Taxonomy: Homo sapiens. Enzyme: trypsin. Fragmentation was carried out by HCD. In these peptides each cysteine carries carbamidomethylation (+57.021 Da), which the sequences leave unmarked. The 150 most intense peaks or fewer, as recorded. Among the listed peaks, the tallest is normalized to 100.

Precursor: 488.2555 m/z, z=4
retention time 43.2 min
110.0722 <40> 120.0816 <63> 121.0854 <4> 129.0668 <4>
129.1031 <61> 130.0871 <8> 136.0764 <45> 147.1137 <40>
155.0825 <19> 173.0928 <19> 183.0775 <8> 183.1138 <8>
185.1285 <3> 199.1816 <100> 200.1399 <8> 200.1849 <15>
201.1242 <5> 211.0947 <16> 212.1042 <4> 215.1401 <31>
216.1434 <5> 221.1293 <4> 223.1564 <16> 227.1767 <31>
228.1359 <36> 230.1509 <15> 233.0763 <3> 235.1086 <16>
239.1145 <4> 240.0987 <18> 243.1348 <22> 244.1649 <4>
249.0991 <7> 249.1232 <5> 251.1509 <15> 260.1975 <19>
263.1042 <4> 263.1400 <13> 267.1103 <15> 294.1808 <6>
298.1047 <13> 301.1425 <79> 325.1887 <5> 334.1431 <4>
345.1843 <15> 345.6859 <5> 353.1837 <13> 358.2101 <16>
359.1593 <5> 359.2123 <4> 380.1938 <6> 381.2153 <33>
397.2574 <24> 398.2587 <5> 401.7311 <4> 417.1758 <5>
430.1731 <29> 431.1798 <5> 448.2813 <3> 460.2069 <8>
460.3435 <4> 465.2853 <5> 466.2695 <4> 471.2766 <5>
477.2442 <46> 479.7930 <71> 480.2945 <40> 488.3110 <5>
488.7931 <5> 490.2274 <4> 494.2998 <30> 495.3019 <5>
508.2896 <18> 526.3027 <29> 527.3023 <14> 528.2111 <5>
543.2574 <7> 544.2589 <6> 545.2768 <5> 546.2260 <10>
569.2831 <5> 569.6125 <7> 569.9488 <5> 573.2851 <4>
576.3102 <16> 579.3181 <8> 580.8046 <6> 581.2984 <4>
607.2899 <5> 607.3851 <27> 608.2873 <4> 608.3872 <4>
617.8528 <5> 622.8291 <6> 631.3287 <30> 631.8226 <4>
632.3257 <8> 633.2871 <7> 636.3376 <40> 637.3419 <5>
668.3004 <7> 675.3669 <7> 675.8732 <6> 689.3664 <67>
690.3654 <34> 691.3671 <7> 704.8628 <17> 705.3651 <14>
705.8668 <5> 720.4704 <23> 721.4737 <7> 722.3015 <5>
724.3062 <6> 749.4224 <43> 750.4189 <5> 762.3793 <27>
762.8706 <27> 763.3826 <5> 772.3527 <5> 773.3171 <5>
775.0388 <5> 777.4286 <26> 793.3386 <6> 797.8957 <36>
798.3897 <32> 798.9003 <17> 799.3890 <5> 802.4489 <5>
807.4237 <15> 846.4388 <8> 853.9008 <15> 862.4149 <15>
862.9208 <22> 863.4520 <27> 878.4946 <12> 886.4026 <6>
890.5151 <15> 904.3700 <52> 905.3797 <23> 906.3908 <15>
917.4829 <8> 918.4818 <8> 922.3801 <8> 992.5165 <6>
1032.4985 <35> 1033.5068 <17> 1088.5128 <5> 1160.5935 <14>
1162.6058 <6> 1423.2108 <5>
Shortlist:
- IIQ(+0.98)ADFTKDDIYEHIK (0.98)
Modifications: deamidation on Q3
Elemental formula: C89H136N20O29
Calculated mass: 1948.9782 Da
Precursor error: +7.5 ppm
Matched intensity: 42%
Cleavages seen: 13 of 15
Source protein: 17-beta-hydroxysteroid dehydrogenase type 3 (HSD17B3, P37058)
Location: 102-117
Taxon: Homo sapiens
Neutral mass: 1948.993 Da
Residues the ladder does not order: F6-T7
Fragment matches:
a2	199.1816
y5	689.3664
immonium F	120.0816
y1-18	129.1031
immonium Y	136.0764
immonium H	110.0722
y1	147.1137
y13^2	797.8957
y8	1032.4985
y5 M+1	690.3654
b2	227.1767
b11^2	631.3287
internal YEH	430.1731
y4	526.3027
y12^2	762.3793
y3	397.2574
y14^2 M+1	862.9208
y2	260.1975
y4-18	508.2896
y11^2	704.8628
y8 M+1	1033.5068
y14^2	862.4149
a2 M+1	200.1849
y5^2	345.1843
y14-17^2	853.9008
y11^2 M+1	705.3651
y9	1160.5935
y4 M+1	527.3023
internal TKDD	460.2069
y7	917.4829
y7 M+1	918.4818
y1-17	130.0871
internal IYEH	543.2574
y5 M+2	691.3671
internal EHI	380.1938
y9^2	580.8046
internal KDD	359.1593
y3 M+1	398.2587
internal YEH M+1	431.1798
y5^2 M+1	345.6859
y6	802.4489
y11^2 M+2	705.8668
internal ADF	334.1431
y6^2	401.7311
immonium F M+1	121.0854